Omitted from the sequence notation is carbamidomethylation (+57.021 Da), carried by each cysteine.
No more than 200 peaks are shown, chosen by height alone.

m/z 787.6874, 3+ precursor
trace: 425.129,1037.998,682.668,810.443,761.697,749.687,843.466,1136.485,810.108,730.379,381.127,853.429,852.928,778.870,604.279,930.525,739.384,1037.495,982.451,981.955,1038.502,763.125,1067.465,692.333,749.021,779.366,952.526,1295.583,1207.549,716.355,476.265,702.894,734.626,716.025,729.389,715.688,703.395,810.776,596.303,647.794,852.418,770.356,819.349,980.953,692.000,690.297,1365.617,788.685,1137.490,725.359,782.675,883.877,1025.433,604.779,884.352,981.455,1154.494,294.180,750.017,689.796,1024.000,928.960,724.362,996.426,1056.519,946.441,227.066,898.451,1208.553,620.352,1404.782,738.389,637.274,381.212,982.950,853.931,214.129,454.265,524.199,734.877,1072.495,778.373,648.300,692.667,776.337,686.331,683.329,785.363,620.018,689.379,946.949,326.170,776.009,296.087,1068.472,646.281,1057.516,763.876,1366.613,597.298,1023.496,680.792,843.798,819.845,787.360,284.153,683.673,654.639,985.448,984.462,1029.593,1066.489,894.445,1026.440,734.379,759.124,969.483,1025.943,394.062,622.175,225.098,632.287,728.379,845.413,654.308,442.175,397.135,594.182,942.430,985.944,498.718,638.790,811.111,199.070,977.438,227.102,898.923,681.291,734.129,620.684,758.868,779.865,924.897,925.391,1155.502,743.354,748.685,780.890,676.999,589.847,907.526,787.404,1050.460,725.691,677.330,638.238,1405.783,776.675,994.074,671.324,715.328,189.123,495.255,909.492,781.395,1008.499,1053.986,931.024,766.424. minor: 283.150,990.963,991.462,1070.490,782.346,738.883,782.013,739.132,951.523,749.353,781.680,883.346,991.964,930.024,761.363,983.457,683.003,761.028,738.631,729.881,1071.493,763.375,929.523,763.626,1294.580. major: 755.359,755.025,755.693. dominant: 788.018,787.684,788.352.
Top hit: RGS[Phospho]PSFGNLASHSMQQTNSFK (confidence 98%)
Calculated monoisotopic mass: 2360.0369 Da | Matched intensity: 58% | Bonds covered: 16 of 20 | Precursor neutral mass: 2360.040 Da | Order taken from the database: R1-G2, F6-N8, F20-K21
Annotation: 294.180 [y2 +FK] | 381.212 [y3 +S] | 495.255 [y4 +N] | 596.303 [y5 +T] | 724.362 [y6 +Q] | 852.418 [y7 +Q] | 983.457 [y8 +M] | 1070.490 [y9 +S] | 1207.549 [y10 +H] | 604.279 [y10^2] | 1294.580 [y11 +S] | 647.794 [y11^2] | 1365.617 [y12 +A] | 898.923 [y16^2] | 942.430 [y17^2 +S] | 990.963 [y18^2 +P] | 214.129 [b2 +RG] | 381.127 [b3 +S[Phospho]] | 883.346 [b8] | 442.175 [b8^2] | 996.426 [b9 +L] | 498.718 [b9^2] | 1067.465 [b10 +A] | 1154.494 [b11 +S] | 646.281 [b12^2 +H] | 689.796 [b13^2 +S] | 819.349 [b15^2 +MQ] | 638.790 [y11-H2O^2] | 981.955 [y18-H2O^2] | 1053.986 [y20-H3PO4^2] | 283.150 [b3-H3PO4] | 671.324 [b7-H3PO4] | 785.363 [b8-H3PO4] | 898.451 [b9-H3PO4] | 969.483 [b10-H3PO4] | 1056.519 [b11-H3PO4] | 1136.485 [b11-H2O] | 597.298 [b12-H3PO4^2] | 637.274 [b12-H2O^2] | 680.792 [b13-H2O^2] | 770.356 [b15-H3PO4^2] | 924.897 [b17-H2O^2] | 985.448 [b19-H3PO4^2] | 1025.433 [b19-H2O^2] | 755.025 [prec-H3PO4^3] | 781.680 [prec-H2O^3] | 787.684 [prec^3] | 225.098 [int(SH)] | 284.153 [b3-H3PO4 M+1] | 604.779 [y10^2 M+1] | 648.300 [y11^2 M+1] | 681.291 [b13-H2O^2 M+1] | 690.297 [b13^2 M+1] | 755.359 [prec-H3PO4^3 M+1] | 755.693 [prec-H3PO4^3 M+2] | 782.013 [prec-H2O^3 M+1] | 782.346 [prec-H2O^3 M+2] | 782.675 [prec-H2O^3 M+3] | 788.018 [prec^3 M+1] | 788.352 [prec^3 M+2] | 788.685 [prec^3 M+3] | 819.845 [b15^2 M+1] | 884.352 [b8 M+1] | 925.391 [b17-H2O^2 M+1] | 982.451 [y18-H2O^2 M+1] | 982.950 [y18-H2O^2 M+2] | 984.462 [y8 M+1] | 985.944 [b19-H3PO4^2 M+1] | 991.462 [y18^2 M+1] | 991.964 [y18^2 M+2] | 1025.943 [b19-H2O^2 M+1] | 1026.440 [b19-H2O^2 M+2] | 1057.516 [b11-H3PO4 M+1] | 1068.472 [b10 M+1] | 1071.493 [y9 M+1] | 1072.495 [y9 M+2] | 1137.490 [b11-H2O M+1] | 1155.502 [b11 M+1] | 1208.553 [y10 M+1] | 1295.583 [y11 M+1] | 1366.613 [y12 M+1]

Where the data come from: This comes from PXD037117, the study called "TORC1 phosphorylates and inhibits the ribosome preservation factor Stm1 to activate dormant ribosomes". Species in the dataset: Saccharomyces cerevisiae and Homo sapiens. Sample details: extract: phosphopeptides (Fe(III)-IMAC enrichment). Source instrument: Orbitrap Fusion Lumos.